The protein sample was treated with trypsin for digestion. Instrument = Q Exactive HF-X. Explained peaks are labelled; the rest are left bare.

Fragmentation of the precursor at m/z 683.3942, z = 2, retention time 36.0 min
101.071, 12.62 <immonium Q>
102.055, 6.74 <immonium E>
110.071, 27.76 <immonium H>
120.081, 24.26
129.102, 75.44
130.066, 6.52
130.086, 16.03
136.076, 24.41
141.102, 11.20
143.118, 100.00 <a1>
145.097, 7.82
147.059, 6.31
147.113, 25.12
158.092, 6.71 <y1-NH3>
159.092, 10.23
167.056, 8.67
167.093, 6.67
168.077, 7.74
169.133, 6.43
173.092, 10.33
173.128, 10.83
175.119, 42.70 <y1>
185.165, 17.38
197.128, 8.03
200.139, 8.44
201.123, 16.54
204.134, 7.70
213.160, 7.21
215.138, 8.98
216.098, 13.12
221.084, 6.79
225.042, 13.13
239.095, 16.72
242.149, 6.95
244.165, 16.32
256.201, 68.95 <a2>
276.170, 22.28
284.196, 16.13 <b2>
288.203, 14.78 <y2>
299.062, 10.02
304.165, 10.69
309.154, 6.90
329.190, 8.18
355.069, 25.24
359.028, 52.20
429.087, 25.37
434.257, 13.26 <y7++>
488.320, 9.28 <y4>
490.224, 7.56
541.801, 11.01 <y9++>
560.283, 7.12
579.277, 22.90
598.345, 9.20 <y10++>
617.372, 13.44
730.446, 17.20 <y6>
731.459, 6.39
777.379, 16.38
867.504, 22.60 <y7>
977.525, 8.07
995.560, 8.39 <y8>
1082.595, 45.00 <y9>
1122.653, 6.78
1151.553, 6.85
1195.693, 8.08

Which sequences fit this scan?
(+57.02)-LLSQHLETVIR
Posterior probability: 85%

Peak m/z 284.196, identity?
mz=284.196; ion=b2; description=the first 2 residues (LL), charge 1+

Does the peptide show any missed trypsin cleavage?
There are none.

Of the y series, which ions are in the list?
y1, y2, y4, y6, y7, y8, y9 and y10.